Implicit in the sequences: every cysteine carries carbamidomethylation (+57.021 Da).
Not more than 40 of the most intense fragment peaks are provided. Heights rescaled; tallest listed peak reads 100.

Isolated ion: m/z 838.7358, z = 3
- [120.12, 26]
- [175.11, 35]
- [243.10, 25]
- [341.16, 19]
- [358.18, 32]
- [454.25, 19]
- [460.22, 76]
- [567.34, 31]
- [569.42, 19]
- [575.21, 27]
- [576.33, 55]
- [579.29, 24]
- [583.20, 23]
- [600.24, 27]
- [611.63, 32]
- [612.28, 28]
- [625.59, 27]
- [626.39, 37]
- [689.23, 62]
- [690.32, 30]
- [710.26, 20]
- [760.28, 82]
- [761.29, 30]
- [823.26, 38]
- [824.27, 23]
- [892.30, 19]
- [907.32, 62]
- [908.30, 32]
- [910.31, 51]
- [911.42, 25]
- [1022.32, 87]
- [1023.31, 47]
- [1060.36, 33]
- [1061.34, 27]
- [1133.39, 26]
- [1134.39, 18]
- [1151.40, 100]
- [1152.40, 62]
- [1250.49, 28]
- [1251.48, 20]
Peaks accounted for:
175.11  y1
460.22  y4
575.21  y5
689.23  y6
760.28  y7
907.32  y8
454.25  y8²⁺
1022.32  y9
1151.40  y10
710.26  b6
823.26  b7
910.31  b8
576.33  b11²⁺
1250.49  b12
625.59  b12²⁺
892.30  b8-H2O
567.34  b11-H2O²⁺
1133.39  y10-H2O or b11-H2O
120.12  immonium F
690.32  y6+i
761.29  y7+i
824.27  b7+i
908.30  y8+i
911.42  b8+i
1023.31  y9+i
1152.40  y10+i
1251.48  b12+i
Candidate: LCLEHGISPSGVLEDFANDGLDR (0.99)
Elemental formula: C107H168N30O38S | Calculated mass: 2513.1857 Da | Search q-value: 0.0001 | Taxon: Drosophila melanogaster | Neutral mass: 2513.186 Da | Residues the ladder does not order: L1-G6, P9-G11, G20-D22

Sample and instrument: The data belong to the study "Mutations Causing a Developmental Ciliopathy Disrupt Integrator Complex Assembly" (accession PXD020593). The study's record names Drosophila melanogaster and Homo sapiens. Enzymatic digestion was performed using trypsin. Data acquired on Orbitrap Fusion. Fragment masses are of low resolution, good to about 0.5 m/z.